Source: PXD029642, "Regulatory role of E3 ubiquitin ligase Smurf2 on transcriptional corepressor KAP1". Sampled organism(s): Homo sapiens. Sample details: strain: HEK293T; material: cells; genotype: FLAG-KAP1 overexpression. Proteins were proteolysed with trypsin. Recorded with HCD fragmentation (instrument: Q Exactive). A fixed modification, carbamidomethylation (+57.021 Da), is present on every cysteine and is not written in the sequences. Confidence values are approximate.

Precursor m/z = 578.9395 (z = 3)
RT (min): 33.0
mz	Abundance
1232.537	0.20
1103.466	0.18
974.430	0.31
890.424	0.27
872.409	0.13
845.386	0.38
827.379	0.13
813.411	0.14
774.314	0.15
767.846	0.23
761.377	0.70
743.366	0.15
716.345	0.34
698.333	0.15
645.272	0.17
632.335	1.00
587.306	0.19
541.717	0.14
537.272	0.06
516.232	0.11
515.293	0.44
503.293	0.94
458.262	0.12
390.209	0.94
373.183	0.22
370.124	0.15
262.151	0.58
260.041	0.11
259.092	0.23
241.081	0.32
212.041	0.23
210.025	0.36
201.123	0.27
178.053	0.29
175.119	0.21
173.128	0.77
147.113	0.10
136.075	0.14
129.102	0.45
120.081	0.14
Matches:
* SLKEEEEEEEIQSR 99%
PTMs: none
Chemical formula: C70H115N19O32
Error: +0.6 ppm
Share of listed intensity explained: 73%
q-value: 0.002
From protein: Pogo transposable element with KRAB domain (POGK, Q9P215)
Location: 11-24
Observed mass: 1733.797 Da
Assigned peaks: a2 = 173.128 | y1 = 175.119 | b2 = 201.123 | int EE-H2O = 241.081 | int EE = 259.092 | y2 = 262.151 | y3-NH3 = 373.183 | y3 = 390.209 | b4 = 458.262 | y4 = 503.293 | int KEEE = 516.232 | b5 = 587.306 | y5 = 632.335 | b6-H2O = 698.333 | b6 = 716.345 | y6-H2O = 743.366 | y6 = 761.377 | y12^2 = 767.846 | b7-H2O = 827.379 | b7 = 845.386 | y7-H2O = 872.409 | y7 = 890.424 | b8 = 974.430 | b9 = 1103.466